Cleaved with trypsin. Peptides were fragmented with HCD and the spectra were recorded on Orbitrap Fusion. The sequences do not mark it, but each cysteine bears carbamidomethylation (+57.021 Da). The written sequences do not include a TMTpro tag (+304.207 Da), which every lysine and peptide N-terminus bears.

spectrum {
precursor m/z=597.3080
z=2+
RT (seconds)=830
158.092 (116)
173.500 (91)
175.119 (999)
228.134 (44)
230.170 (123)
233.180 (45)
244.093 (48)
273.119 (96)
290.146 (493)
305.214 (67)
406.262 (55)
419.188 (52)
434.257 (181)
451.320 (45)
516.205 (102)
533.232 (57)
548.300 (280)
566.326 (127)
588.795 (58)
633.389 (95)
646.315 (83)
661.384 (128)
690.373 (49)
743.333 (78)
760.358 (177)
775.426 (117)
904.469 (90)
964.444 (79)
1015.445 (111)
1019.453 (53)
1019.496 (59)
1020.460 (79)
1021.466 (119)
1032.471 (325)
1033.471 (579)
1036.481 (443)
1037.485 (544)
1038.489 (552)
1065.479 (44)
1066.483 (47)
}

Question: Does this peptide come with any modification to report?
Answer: None to report.

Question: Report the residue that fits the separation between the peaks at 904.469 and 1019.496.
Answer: Observed difference: 115.027. Matching residue: aspartate (D). Residue mass: 115.027.

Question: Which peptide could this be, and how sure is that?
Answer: {"ENLNEDR": "confident, 99%"}

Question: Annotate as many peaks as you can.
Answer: 158.092 y1-NH3 | 175.119 y1 | 228.134 NL internal | 244.093 NE internal | 273.119 y2-NH3 | 290.146 y2 | 305.214 tag ion | 406.262 a1 | 419.188 y3 | 434.257 b1 | 516.205 y4-NH3 | 533.232 y4 | 548.300 b2 | 588.795 precursor-NH3++ | 633.389 a3 | 646.315 y5 | 661.384 b3 | 743.333 y6-NH3 | 760.358 y6 | 775.426 b4 | 904.469 b5 | 1019.496 b6

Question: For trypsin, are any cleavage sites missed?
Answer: Zero.

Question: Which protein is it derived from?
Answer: UPF3B, regulator of nonsense mediated mRNA decay (Upf3b, A0A0U1RRP3), residues 307 to 313.